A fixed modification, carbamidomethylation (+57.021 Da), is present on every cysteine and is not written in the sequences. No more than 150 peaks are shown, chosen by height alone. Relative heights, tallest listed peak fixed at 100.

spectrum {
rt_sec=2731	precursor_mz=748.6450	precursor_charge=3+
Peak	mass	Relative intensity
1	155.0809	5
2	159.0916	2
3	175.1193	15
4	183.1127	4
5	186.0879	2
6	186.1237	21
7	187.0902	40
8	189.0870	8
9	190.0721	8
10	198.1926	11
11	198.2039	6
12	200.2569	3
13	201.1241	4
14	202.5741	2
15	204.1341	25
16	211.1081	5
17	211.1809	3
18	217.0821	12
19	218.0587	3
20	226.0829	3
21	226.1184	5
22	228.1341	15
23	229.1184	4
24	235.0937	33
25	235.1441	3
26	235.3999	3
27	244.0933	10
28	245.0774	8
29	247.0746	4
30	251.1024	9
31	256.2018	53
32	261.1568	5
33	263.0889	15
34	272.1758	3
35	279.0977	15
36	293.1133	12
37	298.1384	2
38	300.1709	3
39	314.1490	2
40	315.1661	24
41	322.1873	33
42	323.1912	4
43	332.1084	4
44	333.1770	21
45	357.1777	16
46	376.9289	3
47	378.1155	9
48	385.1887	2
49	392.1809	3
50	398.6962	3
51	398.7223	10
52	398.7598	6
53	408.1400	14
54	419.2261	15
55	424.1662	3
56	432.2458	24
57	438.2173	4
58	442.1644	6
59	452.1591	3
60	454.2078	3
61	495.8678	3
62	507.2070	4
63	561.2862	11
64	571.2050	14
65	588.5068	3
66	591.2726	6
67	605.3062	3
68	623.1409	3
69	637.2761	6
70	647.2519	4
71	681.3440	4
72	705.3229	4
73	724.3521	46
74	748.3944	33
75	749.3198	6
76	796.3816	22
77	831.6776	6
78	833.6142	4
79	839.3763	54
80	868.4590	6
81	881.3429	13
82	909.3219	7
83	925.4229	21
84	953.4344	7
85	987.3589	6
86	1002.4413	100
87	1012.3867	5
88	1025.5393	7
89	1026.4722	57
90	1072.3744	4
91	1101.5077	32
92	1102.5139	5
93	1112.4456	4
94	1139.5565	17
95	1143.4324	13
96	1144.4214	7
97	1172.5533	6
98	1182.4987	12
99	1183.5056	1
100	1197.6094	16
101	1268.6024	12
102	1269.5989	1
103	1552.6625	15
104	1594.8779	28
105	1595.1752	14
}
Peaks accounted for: 204.1341 = y2, 333.1770 = y3, 432.2458 = y4, 561.2862 = y5, 724.3521 = y6, 839.3763 = y7, 1002.4413 = y8, 1101.5077 = y9, 1172.5533 = y10, 1552.6625 = y13, 263.0889 = b2, 378.1155 = b3, 909.3219 = b8, 1143.4324 = b10, 186.1237 = y2-H2O, 315.1661 = y3-H2O, 245.0774 = b2-H2O, 1012.3867 = b17-NH3^2, 235.0937 = a2, 392.1809 = internal-YEV, 408.1400 = internal-DYE, 442.1644 = internal-YDY, 452.1591 = internal-GCYA, 507.2070 = internal-DYEV, 571.2050 = internal-YDYE, 1102.5139 = y9 M+1
Hits:
1) MMDEGKGCYAVYDYEVEGK 0.99
Formula: C96H142N22O34S3
Calculated monoisotopic mass: 2242.9221 Da
Precursor error: -4.0 ppm
Cleavages seen: 13 of 18
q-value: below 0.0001
Species: Schistosoma mansoni
Order not fixed by the main ion series: E4-K6, G7-C8, G18-K19
Likely interfering peptide: INELTESYELER, 2+, precursor 748.37. Ions: 175.1193 = y1, 228.1341 = b2, 357.1777 = b3, 796.3816 = y6, 925.4229 = y7, 1026.4722 = y8, 1139.5565 = y9, 1268.6024 = y10

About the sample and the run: The sample originates from Schistosoma mansoni. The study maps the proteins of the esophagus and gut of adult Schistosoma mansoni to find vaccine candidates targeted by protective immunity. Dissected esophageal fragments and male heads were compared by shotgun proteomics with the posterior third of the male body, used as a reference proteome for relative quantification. Sample conditions: material: esophageal fragment; time: adult, 45 days after mouse infection. Proteins were proteolysed with trypsin.